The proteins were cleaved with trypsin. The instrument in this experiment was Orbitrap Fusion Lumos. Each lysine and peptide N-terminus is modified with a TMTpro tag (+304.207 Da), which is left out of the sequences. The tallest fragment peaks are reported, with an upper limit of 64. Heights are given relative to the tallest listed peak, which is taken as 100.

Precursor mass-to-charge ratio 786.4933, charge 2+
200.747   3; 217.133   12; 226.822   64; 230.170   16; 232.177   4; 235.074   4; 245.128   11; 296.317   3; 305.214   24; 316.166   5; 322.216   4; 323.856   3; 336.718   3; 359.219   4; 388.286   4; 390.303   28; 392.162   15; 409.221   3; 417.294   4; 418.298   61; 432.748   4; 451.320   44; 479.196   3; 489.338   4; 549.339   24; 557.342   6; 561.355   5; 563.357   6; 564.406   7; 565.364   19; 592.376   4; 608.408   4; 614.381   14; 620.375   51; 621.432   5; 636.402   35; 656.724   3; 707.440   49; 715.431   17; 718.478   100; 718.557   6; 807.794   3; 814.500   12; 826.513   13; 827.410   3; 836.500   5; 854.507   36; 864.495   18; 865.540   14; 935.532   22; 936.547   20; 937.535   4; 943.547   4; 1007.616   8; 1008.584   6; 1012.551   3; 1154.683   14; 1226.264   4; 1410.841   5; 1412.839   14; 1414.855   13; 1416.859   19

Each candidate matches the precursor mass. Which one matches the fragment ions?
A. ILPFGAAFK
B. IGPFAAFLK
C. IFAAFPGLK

The answer is C.

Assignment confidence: 99%
Fragment annotation: 217.133 (int FP-CO), 245.128 (int FP), 305.214 (cleaved tag), 316.166 (int AFP), 390.303 (a1), 418.298 (b1), 451.320 (y1), 564.406 (y2), 565.364 (b2), 608.408 (a3), 621.432 (y3), 636.402 (b3), 707.440 (b4), 718.478 (y4), 826.513 (a5), 836.500 (b5-H2O), 854.507 (b5), 865.540 (y5), 1007.616 (y7), 1008.584 (b7), 1154.683 (y8)